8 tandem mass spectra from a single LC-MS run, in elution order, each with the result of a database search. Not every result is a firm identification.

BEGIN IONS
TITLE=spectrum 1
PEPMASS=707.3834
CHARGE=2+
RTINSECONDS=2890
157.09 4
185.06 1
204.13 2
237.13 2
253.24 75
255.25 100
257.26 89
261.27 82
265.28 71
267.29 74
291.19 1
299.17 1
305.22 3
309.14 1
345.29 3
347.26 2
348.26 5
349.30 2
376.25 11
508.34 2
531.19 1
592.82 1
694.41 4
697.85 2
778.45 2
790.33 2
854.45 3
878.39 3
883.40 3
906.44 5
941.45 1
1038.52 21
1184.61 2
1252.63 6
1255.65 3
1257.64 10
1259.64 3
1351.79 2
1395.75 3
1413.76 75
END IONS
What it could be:
* (tmtpro)-APSC(cam)GEGK(tmtpro): 0.90
Protein: Anamorsin (Ciapin1, G3HIL4)
Taxon: Cricetulus griseus
Order not fixed by the main ion series: P2-S3, G5-E6, G7-K8
What each peak is: {"precursor": 1413.76, "y(7)": 1038.52, "b(1)": 376.25, "a(1)": 348.26, "b(6)": 906.44, "y(4)": 694.41, "y(5)": 854.45, "y(2)": 508.34}

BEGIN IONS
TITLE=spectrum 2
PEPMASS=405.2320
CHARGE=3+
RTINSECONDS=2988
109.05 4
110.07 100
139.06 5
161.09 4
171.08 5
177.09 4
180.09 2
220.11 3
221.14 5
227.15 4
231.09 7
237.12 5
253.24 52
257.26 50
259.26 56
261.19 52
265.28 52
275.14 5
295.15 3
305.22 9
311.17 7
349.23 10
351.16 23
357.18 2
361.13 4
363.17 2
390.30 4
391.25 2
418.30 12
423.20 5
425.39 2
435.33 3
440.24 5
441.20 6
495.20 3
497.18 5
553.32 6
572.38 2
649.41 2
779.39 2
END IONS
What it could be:
* (tmtpro)-LQDIQHR: 0.80
What each peak is: {"imm(H)": 110.07, "b(1)": 418.30, "whole tag": 305.22, "y(4)": 553.32, "y(3)-NH3": 423.20, "y(3)": 440.24, "a(1)": 390.30, "y(2)-NH3": 295.15, "y(6)-NH3": 779.39}

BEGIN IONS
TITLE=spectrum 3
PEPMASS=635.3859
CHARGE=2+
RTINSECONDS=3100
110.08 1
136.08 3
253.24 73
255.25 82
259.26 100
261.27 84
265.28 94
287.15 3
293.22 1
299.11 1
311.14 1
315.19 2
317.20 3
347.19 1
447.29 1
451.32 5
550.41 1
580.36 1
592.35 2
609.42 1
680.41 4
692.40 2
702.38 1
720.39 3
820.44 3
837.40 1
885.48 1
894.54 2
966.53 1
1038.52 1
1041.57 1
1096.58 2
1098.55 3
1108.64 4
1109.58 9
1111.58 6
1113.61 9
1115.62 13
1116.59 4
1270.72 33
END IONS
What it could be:
* (tmtpro)-AASGEVK(tmtpro): 0.90
Protein: Isopentenyl-diphosphate Delta-isomerase 1 (Idi1, G3GR90)
Taxon: Cricetulus griseus
Order not fixed by the main ion series: S3-E5
What each peak is: {"y(1)": 451.32, "b(5)": 720.39, "y(6)": 894.54, "b(2)": 447.29, "b(5)-H2O": 702.38}

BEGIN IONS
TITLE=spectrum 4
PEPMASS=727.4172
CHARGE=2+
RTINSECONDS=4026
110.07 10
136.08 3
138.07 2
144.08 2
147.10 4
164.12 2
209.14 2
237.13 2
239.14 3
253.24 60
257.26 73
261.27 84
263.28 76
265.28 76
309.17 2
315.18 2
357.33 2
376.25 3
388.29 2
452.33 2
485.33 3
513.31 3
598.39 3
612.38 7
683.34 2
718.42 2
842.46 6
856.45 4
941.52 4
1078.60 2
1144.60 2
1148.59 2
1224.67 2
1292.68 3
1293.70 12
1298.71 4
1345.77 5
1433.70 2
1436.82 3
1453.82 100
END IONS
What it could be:
* (tmtpro)-AHVDEFK(tmtpro): 0.90
Protein: UTP--glucose-1-phosphate uridylyltransferase (UGP2, O35156)
Taxon: Cricetulus griseus
Order not fixed by the main ion series: D4-E5, F6-K7
What each peak is: {"precursor": 1453.82, "imm(H)": 110.07, "b(3)": 612.38, "y(4)": 842.46, "y(5)": 941.52, "b(5)": 856.45, "b(2)": 513.31, "a(2)": 485.33, "y(2)": 598.39, "b(1)": 376.25, "precursor-H2O²⁺": 718.42, "y(6)": 1078.60}

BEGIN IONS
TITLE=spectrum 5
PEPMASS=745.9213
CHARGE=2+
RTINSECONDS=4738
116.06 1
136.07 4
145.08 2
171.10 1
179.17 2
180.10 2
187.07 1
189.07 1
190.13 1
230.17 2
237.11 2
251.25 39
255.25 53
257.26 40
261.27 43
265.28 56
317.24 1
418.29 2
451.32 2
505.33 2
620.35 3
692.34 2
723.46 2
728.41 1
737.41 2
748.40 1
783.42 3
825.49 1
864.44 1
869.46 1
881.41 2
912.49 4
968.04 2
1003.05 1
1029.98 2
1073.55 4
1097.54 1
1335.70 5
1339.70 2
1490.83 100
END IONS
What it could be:
* (tmtpro)-LSDYEQK(tmtpro): 0.60
* (tmtpro)-ISDSEGFK(tmtpro): 0.30
More than one sequence is compatible with the scan.
What each peak is (first sequence): {"precursor": 1490.83, "imm(Y)": 136.07, "y(6)": 1073.55, "b(4)": 783.42, "b(3)": 620.35, "precursor-NH3²⁺": 737.41, "b(1)": 418.29, "y(1)": 451.32, "b(2)": 505.33}

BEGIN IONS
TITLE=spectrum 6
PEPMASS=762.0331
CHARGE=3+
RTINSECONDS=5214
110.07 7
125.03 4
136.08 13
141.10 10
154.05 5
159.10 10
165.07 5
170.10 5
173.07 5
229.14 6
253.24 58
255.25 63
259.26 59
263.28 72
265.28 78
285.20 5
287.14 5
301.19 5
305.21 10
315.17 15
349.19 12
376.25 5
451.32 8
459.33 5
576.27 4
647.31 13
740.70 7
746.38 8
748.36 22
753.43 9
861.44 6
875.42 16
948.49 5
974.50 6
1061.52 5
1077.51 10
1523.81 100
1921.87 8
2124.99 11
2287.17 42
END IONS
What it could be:
* (tmtpro)-APC(cam)DLSM(ox)QSVEVAGTDGAR: 0.90
Order not fixed by the main ion series: P2-D4, M7-Q8, G14-R19
What each peak is: {"b(4)": 748.36, "y(9)": 875.42, "y(7)": 647.31, "b(7)-H2O": 1077.51, "y(8)": 746.38, "precursor-CH4SO³⁺": 740.70, "b(5)": 861.44, "y(10)": 974.50, "b(6)": 948.49, "y(11)": 1061.52, "b(1)": 376.25, "y(6)": 576.27}

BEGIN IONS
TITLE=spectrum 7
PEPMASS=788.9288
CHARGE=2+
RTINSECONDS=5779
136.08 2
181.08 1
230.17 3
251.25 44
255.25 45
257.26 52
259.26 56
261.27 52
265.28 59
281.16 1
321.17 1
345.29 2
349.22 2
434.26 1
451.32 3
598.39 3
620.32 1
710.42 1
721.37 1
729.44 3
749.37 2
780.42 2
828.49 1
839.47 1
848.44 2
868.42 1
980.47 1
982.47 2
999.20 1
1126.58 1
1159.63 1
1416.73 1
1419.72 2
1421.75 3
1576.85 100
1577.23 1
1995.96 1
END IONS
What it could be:
* (tmtpro)-EGEEVMFK(tmtpro): 0.90
Order not fixed by the main ion series: G2-E3
What each peak is: {"precursor": 1576.85, "y(3)": 729.44, "y(2)": 598.39, "y(1)": 451.32, "b(4)": 749.37, "b(5)": 848.44, "precursor-NH3²⁺": 780.42, "y(4)": 828.49, "a(4)": 721.37, "b(1)": 434.26, "b(3)": 620.32, "y(7)-NH3": 1126.58}

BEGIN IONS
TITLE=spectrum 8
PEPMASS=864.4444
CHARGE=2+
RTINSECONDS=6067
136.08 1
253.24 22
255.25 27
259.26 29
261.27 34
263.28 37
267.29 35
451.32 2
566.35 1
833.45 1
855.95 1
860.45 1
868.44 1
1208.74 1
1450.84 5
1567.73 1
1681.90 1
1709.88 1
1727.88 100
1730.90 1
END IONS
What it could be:
* (tmtpro)-VDYGEYMDK(tmtpro): 0.90
Order not fixed by the main ion series: V1-E5, Y6-M7
What each peak is: {"precursor": 1727.88, "y(1)": 451.32, "y(4)": 860.45, "imm(Y)": 136.08, "y(2)": 566.35, "precursor-NH3²⁺": 855.95, "b(5)": 868.44}

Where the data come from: Sample organism: Cricetulus griseus. Sample conditions: run type: fraction series; strain: CHO-K1 GS; material: cells; extract: tryptic peptides, high pH reversed-phase fraction; fraction: fraction 2. The proteins were cleaved with trypsin. The measurements were made on timsTOF Pro.